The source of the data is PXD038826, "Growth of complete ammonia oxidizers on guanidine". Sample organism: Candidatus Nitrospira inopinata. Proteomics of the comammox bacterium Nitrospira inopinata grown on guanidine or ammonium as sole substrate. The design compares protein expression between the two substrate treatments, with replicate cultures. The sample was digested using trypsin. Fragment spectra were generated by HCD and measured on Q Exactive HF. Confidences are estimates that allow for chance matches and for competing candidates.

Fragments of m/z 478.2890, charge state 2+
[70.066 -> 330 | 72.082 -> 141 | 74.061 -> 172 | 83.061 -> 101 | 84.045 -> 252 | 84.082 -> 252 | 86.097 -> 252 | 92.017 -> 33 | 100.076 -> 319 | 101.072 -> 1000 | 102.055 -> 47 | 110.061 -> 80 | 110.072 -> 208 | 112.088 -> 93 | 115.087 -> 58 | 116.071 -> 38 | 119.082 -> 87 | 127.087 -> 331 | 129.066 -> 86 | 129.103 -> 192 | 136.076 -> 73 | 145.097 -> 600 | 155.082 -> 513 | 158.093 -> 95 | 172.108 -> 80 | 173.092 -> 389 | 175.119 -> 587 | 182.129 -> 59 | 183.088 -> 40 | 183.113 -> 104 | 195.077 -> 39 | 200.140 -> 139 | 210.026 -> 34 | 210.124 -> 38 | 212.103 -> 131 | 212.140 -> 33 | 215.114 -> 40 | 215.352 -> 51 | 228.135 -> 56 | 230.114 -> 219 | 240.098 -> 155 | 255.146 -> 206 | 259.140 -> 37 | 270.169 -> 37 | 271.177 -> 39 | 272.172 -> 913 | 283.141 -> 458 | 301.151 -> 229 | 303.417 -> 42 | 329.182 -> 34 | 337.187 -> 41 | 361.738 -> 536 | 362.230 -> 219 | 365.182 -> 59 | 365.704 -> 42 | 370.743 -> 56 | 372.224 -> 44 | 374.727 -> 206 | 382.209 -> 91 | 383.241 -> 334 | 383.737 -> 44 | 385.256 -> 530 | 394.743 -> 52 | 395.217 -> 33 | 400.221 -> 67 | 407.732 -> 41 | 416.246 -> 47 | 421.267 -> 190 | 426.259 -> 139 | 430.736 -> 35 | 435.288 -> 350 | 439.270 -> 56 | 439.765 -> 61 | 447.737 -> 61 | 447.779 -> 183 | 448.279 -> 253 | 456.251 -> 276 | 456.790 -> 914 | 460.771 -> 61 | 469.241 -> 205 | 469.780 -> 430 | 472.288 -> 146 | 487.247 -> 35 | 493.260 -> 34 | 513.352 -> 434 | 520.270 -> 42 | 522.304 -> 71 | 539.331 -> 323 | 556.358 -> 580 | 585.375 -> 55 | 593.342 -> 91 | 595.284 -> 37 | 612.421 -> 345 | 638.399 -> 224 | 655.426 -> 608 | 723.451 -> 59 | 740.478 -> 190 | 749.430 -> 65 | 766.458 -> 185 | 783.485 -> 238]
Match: ATQVK(carb)LPR [probable, 90%]
Elemental formula: C41H74N14O12; Theoretical neutral mass: 954.5611 Da; Precursor mass error: +2.5 ppm; Intensity explained: 54%; Bond coverage: 6 of 7; Protein match: CRISPR-associated protein Csb1 (csb, A0A0S4KVR9); Neutral mass: 954.563 Da; Order not shown by the fragments: A1-T2
Fragment matches: 101.07 immonium Q, 272.17 y2, 655.43 y5, 145.10 a2, 175.12 y1, 556.36 y4, 385.26 y3, 155.08 b2-H2O, 283.14 b3-H2O, 469.78 precursor-NH3^2, 173.09 b2, 70.07 immonium P, 539.33 y4-NH3, 86.10 immonium L/I, 84.05 immonium Q-NH3, 783.49 y6, 301.15 b3, 638.40 y5-NH3, 230.11 int(TQ), 255.15 y2-NH3, 766.46 y6-NH3, 74.06 immonium T, 72.08 immonium V, 200.14 int(QV-CO), 212.10 int(TQ-H2O), 158.09 y1-NH3, 112.09 immonium R-NH3, 382.21 b4-H2O, 400.22 b4, 228.14 int(QV), 372.22 a4, 383.74 y6-NH3^2, 271.18 int(VK(carb)), 270.17 y4-NH3^2, 329.18 int(TQV)